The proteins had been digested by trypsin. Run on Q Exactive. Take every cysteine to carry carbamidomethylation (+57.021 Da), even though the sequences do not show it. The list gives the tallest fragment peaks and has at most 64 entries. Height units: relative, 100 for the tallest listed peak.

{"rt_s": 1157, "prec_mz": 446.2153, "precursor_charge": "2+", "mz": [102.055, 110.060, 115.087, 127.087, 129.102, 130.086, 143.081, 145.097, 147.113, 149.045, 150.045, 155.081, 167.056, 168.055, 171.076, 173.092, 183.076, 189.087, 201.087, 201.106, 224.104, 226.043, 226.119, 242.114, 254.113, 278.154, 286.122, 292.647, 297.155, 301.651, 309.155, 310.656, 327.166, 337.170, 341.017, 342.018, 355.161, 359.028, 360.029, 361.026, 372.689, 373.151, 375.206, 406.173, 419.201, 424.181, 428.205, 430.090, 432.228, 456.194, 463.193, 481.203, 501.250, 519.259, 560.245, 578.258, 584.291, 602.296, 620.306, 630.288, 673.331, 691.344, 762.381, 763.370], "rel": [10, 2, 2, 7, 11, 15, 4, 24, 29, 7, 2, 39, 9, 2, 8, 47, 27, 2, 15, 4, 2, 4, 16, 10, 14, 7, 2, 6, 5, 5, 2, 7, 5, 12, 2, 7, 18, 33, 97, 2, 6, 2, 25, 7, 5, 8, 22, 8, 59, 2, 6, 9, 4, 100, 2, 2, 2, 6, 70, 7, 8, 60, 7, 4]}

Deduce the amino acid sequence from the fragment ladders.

The precursor's neutral mass is 890.416 Da, given m/z 446.2153 and charge 2+.

Reading from the C-terminal end, the y series starts at water plus a proton (19.018):
y1 147.113: +128.095 = K
y2 278.154: +131.041 = M
y3 375.206: +97.052 = P
y4 432.228: +57.022 = G
y5 519.259: +87.031 = S
y6 620.306: +101.047 = T
y7 691.344: +71.038 = A
y8 762.381: +71.037 = A
The whole peptide (MH+) lies 129.04 above the last y ion, matching E

Spectrum assigned to EAATSGPMK (calc. 890.417 Da).

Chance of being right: 99%
Fragment annotation: a(1)+ at 102.055; int. AA-CO at 115.087; int. GP-CO at 127.087; y(1)-H2O+ at 129.102; y(1)-NH3+ at 130.086; int. AA at 143.081; y(1)+ at 147.113; int. GP at 155.081; int. TS-H2O at 171.076; a(2)+ at 173.092; b(2)-H2O+ at 183.076; int. TS at 189.087; b(2)+ at 201.087; int. SGP-H2O at 224.104; int. SGP at 242.114; b(3)-H2O+ at 254.113; y(2)+ at 278.154; int. GPM at 286.122; y(6)-H2O++ at 301.651; y(6)++ at 310.656; y(7)-H2O++ at 337.170; b(4)-H2O+ at 355.161; y(8)-H2O++ at 372.689; int. SGPM at 373.151; y(3)+ at 375.206; y(4)+ at 432.228; y(5)-H2O+ at 501.250; y(5)+ at 519.259; y(6)-H2O+ at 602.296; y(6)+ at 620.306; y(7)-H2O+ at 673.331; y(7)+ at 691.344; y(8)+ at 762.381